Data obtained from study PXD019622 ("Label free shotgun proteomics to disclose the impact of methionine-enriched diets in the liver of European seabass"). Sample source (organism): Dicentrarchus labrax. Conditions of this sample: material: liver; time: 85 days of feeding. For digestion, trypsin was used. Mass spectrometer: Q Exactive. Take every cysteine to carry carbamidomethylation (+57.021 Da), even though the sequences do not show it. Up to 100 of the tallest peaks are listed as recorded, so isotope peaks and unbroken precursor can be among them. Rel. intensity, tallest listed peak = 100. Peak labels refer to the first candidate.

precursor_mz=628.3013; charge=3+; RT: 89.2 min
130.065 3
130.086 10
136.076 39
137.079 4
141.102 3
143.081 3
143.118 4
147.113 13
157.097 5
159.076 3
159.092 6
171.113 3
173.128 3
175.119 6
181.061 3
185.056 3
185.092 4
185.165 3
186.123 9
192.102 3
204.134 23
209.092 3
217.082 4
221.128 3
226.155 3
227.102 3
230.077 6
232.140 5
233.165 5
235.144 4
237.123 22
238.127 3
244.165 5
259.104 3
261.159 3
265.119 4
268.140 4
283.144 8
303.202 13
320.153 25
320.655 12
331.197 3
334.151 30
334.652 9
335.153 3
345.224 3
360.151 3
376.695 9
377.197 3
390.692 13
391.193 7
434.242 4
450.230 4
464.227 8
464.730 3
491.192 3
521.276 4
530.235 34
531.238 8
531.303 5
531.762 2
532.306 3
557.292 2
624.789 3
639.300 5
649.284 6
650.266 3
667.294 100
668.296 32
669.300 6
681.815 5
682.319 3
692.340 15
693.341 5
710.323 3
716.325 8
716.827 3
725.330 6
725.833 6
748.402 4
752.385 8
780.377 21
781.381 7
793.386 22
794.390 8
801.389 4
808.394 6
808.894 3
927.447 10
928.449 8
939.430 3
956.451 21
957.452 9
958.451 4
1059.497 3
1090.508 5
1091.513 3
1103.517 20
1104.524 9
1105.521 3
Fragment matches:
- y1-NH3, 130.086
- imm(Y), 136.076
- imm(Y) isotope, 137.079
- y1, 147.113
- int(VG), 157.097
- int(TG), 159.076
- y2-H2O, 186.123
- y2, 204.134
- int(IF-CO), 233.165
- int(YT-CO), 237.123
- int(YT-CO) isotope, 238.127
- int(GNS), 259.104
- int(IF), 261.159
- int(YT), 265.119
- b2, 268.140
- y3, 303.202
- b5 2+, 334.151
- b5 2+ isotope, 334.652
- b5 2+ 2nd isotope, 335.153
- int(TGNS), 360.151
- b6 2+, 390.692
- b6 2+ isotope, 391.193
- y4, 434.242
- b7 2+, 464.227
- b7 2+ isotope, 464.730
- y5, 521.276
- b4, 530.235
- b4 isotope, 531.238
- b10 2+, 624.789
- a5, 639.300
- b5-H2O, 649.284
- b5-NH3, 650.266
- b5, 667.294
- b5 isotope, 668.296
- b5 2nd isotope, 669.300
- b11 2+, 681.815
- b11 2+ isotope, 682.319
- y7, 692.340
- y7 isotope, 693.341
- b12-H2O 2+, 716.325
- b12-H2O 2+ isotope, 716.827
- b12 2+, 725.330
- b12 2+ isotope, 725.833
- a6, 752.385
- b6, 780.377
- b6 isotope, 781.381
- y8, 793.386
- y8 isotope, 794.390
- b7, 927.447
- b7 isotope, 928.449
- y9-NH3, 939.430
- y9, 956.451
- y9 isotope, 957.452
- y9 2nd isotope, 958.451
- b8, 1090.508
- b8 isotope, 1091.513
- y10, 1103.517
- y10 isotope, 1104.524
- y10 2nd isotope, 1105.521
Candidate peptides: {"[Gln->pyro-Glu]-QRFDHIFYTGNSMVGK": "secure"}
PTMs: cyclisation to pyroglutamate on the N-terminus; Chemical formula: C85H123N23O24S; Theoretical neutral mass: 1881.8832 Da; Error: -0.6 ppm; Bonds covered: 13 of 15; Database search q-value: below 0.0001; Protein's organism: Dicentrarchus labrax; Neutral mass: 1881.882 Da; Order not shown by the fragments: Q1-R2, F3-D4